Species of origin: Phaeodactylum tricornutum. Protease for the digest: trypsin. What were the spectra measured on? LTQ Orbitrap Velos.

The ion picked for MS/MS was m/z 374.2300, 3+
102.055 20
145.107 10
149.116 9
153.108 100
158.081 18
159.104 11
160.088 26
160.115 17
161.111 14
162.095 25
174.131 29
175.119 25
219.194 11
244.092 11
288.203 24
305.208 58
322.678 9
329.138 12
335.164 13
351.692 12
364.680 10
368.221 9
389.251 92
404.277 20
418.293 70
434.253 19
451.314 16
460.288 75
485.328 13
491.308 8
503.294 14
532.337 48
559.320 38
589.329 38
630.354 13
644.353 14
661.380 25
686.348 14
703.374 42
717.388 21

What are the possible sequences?
* [iTRAQ8plex]-LNEATIR (highly likely)

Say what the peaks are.
175.119: y1, 288.203: y2, 389.251: y3, 460.288: y4, 589.329: y5, 703.374: y6, 418.293: b1, 532.337: b2, 661.380: b3, 686.348: y6-17, 644.353: b3-17, 368.221: p-18^3, 244.092: internal-NE, 102.055: E immonium

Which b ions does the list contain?
b1, b2 and b3.

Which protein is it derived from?
60S ribosomal protein L7 (PTTT1_LOCUS23247, A0A8J9T5X0), residues 114 to 120.

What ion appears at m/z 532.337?
At m/z 532.337: b2, corresponding to the first 2 residues (LN), charge 1+.